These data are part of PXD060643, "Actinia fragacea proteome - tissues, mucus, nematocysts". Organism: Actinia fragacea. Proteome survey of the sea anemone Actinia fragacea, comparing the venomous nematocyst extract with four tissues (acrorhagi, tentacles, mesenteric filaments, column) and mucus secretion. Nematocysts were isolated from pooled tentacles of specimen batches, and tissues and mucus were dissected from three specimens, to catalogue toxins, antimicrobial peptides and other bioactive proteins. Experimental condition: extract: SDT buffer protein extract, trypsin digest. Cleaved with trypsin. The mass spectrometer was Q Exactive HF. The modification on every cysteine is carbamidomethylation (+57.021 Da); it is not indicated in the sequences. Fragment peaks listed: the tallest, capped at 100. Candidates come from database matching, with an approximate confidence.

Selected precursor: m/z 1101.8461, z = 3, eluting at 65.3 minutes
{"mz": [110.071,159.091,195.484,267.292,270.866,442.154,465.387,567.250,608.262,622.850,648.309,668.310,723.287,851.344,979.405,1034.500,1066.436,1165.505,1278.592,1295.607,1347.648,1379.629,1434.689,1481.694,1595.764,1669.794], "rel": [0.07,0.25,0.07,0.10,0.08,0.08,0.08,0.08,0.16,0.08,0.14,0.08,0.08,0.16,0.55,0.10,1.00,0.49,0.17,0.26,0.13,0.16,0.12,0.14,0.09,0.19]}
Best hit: FAHPQSPVTCVAWLDNTTLVSGAQDCCLR
Probability: 90%
Modifications: only the fixed ones | Chemical formula: C141H219N41O45S3 | Calculated monoisotopic mass: 3302.5271 Da | Precursor mass error: -3.2 ppm | Cleavages seen: 11 of 28 | Source protein: Actin-interacting protein 1 (LOC116298675, A0A6P8ICY5) | Position in protein: 573-601 | Neutral mass: 3302.516 Da | Stretches of unproven order: F1-S6, P7-A12, L14-T17, G22-A23, C26-R29
Marked peaks:
y4 608.262
y5 723.287
y6 851.344
y8 979.405
y9 1066.436
y10 1165.505
y11 1278.592
y12 1379.629
b6 668.310
b12 1295.607
b12++ 648.309
b13 1481.694
immonium H 110.071
immonium W 159.091